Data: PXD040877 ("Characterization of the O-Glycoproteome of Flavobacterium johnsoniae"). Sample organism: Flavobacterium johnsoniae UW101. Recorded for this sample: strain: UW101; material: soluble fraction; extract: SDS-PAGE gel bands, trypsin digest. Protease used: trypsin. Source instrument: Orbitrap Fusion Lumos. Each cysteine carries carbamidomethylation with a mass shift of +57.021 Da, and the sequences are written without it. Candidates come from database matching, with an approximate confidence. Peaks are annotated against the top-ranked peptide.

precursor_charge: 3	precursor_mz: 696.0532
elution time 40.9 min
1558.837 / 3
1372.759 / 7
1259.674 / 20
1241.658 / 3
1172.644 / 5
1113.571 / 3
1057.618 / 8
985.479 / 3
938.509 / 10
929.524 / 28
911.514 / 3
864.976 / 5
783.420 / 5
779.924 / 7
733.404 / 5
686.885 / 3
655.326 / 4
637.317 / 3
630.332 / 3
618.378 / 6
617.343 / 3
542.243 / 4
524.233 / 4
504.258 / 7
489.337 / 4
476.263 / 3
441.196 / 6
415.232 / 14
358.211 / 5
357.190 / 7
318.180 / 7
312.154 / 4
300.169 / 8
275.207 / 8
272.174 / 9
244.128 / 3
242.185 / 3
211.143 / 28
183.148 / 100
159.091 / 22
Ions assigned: 275.207 -> y2, 489.337 -> y4, 618.378 -> y5, 733.404 -> y6, 929.524 -> y8, 1057.618 -> y9, 1172.644 -> y10, 1259.674 -> y11, 1372.759 -> y12, 686.885 -> y12++, 1558.837 -> y13, 779.924 -> y13++, 864.976 -> y15++, 938.509 -> y16++, 211.143 -> b2, 358.211 -> b3, 415.232 -> b4, 911.514 -> y8-H2O, 1241.658 -> y11-H2O, 183.148 -> a2, 242.185 -> internal-LK, 244.128 -> internal-DK, 272.174 -> internal-IW-CO, 300.169 -> internal-IW, 312.154 -> internal-PVD, 318.180 -> internal-LFG, 357.190 -> internal-GIW, 441.196 -> internal-PVDE, 504.258 -> internal-FGIW, 542.243 -> internal-PVDET, 655.326 -> internal-PVDETL, 159.091 -> imm. W
Putative peptide: (+26.02)-ALFGIWLSDKPVDETLKK [fairly confident]
Modifications: an acetaldehyde adduct on the N-terminus | Share of listed intensity explained: 93% | From protein: Chalcone isomerase domain-containing protein (Fjoh_0456, A5FMS3) | Position in protein: 169-186 | Organism: Flavobacterium johnsoniae | Precursor neutral mass: 2085.138 Da | Residues whose order the peaks leave open: A1-L2, P11-V12, T15-L16